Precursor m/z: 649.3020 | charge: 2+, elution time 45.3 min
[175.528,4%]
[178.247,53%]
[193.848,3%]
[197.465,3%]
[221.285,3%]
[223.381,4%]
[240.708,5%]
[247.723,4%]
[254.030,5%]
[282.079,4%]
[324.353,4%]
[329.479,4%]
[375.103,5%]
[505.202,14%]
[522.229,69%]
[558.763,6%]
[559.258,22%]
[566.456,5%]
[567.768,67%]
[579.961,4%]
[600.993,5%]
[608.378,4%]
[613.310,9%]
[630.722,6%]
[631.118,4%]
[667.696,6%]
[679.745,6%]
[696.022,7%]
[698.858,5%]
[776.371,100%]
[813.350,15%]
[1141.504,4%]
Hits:
#1 RSYDYQFRY 0.99
Modified residues: none | Precursor error: +0.5 ppm | Bond coverage: 4 of 8 | Organism: Homo sapiens | Neutral mass: 1296.589 Da | Order not shown by the fragments: R1-D4, F7-R8
What each peak is:
776.371 y5
522.229 b4
813.350 b6
505.202 b4-NH3
613.310 y4
558.763 b8^2

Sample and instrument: This sample is of Homo sapiens origin. The sample: material: CD34-enriched hematopoietic progenitor cells from mobilized blood; clinical group: benign (no hematological malignancy); extract: HLA class I peptides (W6/32 immunoaffinity); method: nano-LC-MS/MS, Orbitrap Fusion Lumos, CID, positive. The samples were not digested with a protease. Peptides were fragmented with CID.